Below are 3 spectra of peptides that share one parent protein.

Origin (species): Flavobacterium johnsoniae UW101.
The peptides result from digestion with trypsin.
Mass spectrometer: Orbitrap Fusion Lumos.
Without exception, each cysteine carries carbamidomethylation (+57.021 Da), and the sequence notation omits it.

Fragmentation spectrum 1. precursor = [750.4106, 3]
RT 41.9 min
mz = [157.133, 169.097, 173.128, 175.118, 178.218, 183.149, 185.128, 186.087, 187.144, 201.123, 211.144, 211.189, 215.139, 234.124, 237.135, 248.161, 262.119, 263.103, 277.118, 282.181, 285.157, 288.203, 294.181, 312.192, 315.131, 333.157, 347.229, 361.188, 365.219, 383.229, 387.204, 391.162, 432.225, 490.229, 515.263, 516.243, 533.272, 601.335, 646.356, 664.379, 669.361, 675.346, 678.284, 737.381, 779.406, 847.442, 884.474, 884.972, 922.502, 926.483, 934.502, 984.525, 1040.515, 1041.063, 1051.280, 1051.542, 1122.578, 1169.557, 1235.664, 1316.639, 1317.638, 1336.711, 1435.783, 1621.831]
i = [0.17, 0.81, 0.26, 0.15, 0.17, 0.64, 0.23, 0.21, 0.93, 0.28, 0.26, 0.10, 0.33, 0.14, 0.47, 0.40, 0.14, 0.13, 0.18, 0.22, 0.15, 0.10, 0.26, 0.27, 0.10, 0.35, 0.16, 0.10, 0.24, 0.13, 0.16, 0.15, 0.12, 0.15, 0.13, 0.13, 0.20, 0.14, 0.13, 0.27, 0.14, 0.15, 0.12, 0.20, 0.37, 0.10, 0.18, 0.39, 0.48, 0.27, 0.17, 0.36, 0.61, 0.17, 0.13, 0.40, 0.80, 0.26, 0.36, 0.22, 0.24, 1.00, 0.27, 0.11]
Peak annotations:
y2	248.161
y3	347.229
y6	737.381
y8	922.502
y9	1051.542
y10	1122.578
y11	1235.664
y12	1336.711
y13	1435.783
y16(2+)	884.474
y18(2+)	984.525
y19(2+)	1041.063
b2	169.097
b3	282.181
b4	383.229
b4-H2O	365.219
int. VAN	285.157
int. PIT-H2O	294.181
int. PIT	312.192
int. ANF	333.157
int. NFV	361.188
int. NEF	391.162
int. VANF	432.225
int. NEFV	490.229
Peptide call: APITVANFVTLAEGKNEFVTK [firm]
Another precursor seems to contribute: AIFENFDYNVLR, 2+, precursor 750.88. Ions: y1 175.118, b2 185.128, y2 288.203, y5 664.379, y6 779.406, y8 1040.515, y9 1169.557

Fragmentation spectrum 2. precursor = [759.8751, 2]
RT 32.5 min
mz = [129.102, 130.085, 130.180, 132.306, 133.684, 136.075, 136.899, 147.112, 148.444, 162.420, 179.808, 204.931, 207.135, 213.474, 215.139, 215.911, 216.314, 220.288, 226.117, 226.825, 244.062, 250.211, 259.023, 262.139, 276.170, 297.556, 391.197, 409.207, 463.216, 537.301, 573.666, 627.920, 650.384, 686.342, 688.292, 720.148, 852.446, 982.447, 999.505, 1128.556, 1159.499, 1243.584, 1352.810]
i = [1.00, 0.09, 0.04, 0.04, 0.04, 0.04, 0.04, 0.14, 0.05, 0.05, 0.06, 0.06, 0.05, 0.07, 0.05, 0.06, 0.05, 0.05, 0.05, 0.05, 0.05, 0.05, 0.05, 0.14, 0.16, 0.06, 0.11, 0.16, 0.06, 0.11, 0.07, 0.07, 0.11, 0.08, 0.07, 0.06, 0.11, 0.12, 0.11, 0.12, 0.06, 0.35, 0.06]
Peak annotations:
y1	147.112
y2	262.139
y3	409.207
y4	537.301
y5	650.384
y7	852.446
y8	999.505
y9	1128.556
y10	1243.584
y11(2+)	686.342
b2	276.170
b3	391.197
b8	982.447
y1-H2O	129.102
y1-NH3	130.085
int. FSDL	463.216
Peptide call: FKDEFSDLKFDK [firm]

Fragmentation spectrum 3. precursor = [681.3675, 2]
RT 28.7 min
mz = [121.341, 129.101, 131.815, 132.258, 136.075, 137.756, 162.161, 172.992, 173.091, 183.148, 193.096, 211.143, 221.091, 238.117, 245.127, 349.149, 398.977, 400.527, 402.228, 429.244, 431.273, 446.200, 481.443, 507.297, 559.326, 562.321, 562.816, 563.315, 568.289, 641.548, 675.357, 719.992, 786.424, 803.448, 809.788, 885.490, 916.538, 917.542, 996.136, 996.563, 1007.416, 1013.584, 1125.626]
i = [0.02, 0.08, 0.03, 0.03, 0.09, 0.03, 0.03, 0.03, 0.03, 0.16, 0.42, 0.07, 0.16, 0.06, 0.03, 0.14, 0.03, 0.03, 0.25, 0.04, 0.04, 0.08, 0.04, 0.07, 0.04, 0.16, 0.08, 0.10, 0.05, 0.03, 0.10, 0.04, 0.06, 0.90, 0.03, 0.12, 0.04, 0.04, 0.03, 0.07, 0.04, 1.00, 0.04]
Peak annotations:
y4	431.273
y5	559.326
y7	803.448
y7(2+)	402.228
y8	916.538
y9	1013.584
y9(2+)	507.297
b2	221.091
b3	349.149
b4	446.200
y1-H2O	129.101
y7-NH3	786.424
y9-NH3	996.563
y10-NH3(2+)	562.816
a2	193.096
int. PI-CO	183.148
int. PI	211.143
int. PF	245.127
imm Y	136.075
y10-NH3(2+) iso1	563.315
y8 iso1	917.542
Peptide call: GYQPIPFQAGRK [firm]

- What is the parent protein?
  peptidylprolyl isomerase (Fjoh_2368, A5FHC0).

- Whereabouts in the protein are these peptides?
  APITVANFVTLAEGKNEFVTK (48-68), FKDEFSDLKFDK (108-119), GYQPIPFQAGRK (291-302).

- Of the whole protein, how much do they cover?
  Of 357 residues, they cover 45 (13%).